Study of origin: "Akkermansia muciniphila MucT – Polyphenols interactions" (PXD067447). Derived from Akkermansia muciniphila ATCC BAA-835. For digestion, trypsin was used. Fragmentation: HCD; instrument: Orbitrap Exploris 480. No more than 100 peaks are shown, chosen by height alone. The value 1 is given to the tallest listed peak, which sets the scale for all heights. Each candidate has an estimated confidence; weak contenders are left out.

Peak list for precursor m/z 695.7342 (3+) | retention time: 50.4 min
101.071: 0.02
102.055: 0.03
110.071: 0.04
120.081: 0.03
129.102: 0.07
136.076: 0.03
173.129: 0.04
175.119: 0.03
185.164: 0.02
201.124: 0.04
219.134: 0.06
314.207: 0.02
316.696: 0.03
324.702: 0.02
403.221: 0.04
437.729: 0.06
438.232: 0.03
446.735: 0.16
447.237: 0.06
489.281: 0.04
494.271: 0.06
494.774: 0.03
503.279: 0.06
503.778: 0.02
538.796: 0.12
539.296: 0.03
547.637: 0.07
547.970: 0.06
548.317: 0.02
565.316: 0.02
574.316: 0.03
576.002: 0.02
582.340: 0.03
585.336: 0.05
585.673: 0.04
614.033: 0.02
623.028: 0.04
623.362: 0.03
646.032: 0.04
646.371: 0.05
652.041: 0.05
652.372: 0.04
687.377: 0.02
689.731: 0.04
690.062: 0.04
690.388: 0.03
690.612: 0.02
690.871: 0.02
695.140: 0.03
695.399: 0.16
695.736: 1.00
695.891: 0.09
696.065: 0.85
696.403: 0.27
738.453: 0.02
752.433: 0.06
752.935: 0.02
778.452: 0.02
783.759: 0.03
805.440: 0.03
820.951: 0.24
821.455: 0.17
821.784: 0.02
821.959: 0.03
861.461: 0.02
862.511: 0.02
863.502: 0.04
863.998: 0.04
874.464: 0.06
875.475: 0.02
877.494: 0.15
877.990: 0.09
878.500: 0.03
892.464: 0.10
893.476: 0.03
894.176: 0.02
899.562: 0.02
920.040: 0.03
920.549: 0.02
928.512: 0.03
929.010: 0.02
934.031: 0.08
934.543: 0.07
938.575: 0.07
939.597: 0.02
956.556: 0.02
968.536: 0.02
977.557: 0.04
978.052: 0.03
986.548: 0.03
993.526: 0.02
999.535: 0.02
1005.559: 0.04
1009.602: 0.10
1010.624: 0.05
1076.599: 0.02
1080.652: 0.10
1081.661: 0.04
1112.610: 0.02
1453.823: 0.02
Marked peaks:
p+++ 695.736
p+++ iso1 696.065
p+++ iso2 696.403
b_15++ 820.951
b_15++ iso1 821.455
b_8++ 446.735
b_16++ 877.494
b_10++ 538.796
y_10 1080.652
y_9 1009.602
b_8 892.464
b_16++ iso1 877.990
b_17++ 934.031
y_8 938.575
b_9-H2O++ 494.271
b_8-H2O++ 437.729
b_9++ 503.279
y_2 219.134
b_8-H2O 874.464
b_8++ iso1 447.237
b_14++ 752.433
p-H2O+++ iso1 690.062
b_9 1005.559
y_10 iso1 1081.661
p-H2O+++ 689.731
immonium H 110.071
b_7++ 403.221
y_2-H2O 201.124
b_18++ 977.557
b_8-H2O++ iso1 438.232
b_10++ iso1 539.296
b_15++ iso2 821.959
b_16++ iso2 878.500
b_11++ 574.316
immonium E 102.055
b_18++ iso1 978.052
b_7 805.440
b_9-H2O++ iso1 494.774
b_8-H2O iso1 875.475
b_14++ iso1 752.935
b_10 1076.599
y_6 738.453
b_18-H2O++ 968.536
b_11-H2O++ 565.316
b_9++ iso1 503.778
y_3-H2O 314.207
Peptide candidates:
1. AHRPTLESIAASIRHLLSI (prob. 0.99)
Modifications: none
Monoisotopic mass: 2084.1855 Da
Mass error: -2.2 ppm
Explained intensity: 71%
Bond coverage: 11 of 18
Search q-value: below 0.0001
Source protein: Transketolase central region (Amuc_0886, B2UQI4)
Order not shown by the fragments: A1-E7, S12-I13